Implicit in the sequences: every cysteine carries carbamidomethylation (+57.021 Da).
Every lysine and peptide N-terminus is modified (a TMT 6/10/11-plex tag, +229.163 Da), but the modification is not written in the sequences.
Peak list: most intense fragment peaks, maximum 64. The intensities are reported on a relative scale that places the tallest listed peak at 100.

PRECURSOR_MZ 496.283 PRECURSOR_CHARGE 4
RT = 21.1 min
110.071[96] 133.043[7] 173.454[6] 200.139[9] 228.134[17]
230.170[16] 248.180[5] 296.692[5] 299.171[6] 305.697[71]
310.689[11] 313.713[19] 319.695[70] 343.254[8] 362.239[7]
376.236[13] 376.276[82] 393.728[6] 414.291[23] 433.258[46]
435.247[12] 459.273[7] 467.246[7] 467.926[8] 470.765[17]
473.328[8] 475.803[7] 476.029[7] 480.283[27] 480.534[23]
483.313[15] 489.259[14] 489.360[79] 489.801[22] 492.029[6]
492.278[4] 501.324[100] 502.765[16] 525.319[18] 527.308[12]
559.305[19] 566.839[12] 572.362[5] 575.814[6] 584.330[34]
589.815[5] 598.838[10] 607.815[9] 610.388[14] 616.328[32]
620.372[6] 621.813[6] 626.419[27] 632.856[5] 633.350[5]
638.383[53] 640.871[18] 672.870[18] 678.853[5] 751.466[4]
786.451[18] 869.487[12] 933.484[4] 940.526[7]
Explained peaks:
- 376.276: y1
- 489.360: y2
- 626.419: y3
- 313.713: y3^2
- 786.451: y4
- 393.728: y4^2
- 933.484: y5
- 467.246: y5^2
- 502.765: y6^2
- 559.305: y7^2
- 616.328: y8^2
- 672.870: y9^2
- 343.254: b1
- 414.291: b2
- 501.324: b3
- 638.383: b4
- 319.695: b4^2
- 751.466: b5
- 376.236: b5^2
- 433.258: b6^2
- 489.801: b7^2
- 525.319: b8^2
- 598.838: b9^2
- 678.853: b10^2
- 869.487: y5-CH4SO
- 435.247: y5-CH4SO^2
- 940.526: y6-CH4SO
- 470.765: y6-CH4SO^2
- 527.308: y7-CH4SO^2
- 584.330: y8-CH4SO^2
- 607.815: y8-NH3^2
- 640.871: y9-CH4SO^2
- 483.313: b3-H2O
- 620.372: b4-H2O
- 310.689: b4-H2O^2
- 473.328: a3
- 610.388: a4
- 480.283: precursor-CH4SO^4
- 492.029: precursor-NH3^4
- 200.139: internal-LN-CO
- 228.134: internal-LN
- 299.171: internal-NLA
- 110.071: immonium H
- 133.043: immonium C(cam)
- 230.170: tag ion
- 480.534: precursor-CH4SO^4+i
- 492.278: precursor-NH3^4+i
Suggested sequence: LASHLNLAM(ox)CHLK
Confidence: very high, 99%
Formula: C81[13C]8H150N22[15N]2O22S2
Protein match: Peptidyl-prolyl cis-trans isomerase FKBP4 (FKBP4, Q02790)
Taxon: Homo sapiens
Residues the ladder does not order: none

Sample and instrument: Taxon: Homo sapiens. Sample details: material: sperm from semen; clinical group: normal. The proteins underwent trypsin digestion. Fragmentation by HCD; spectra measured on Orbitrap Fusion.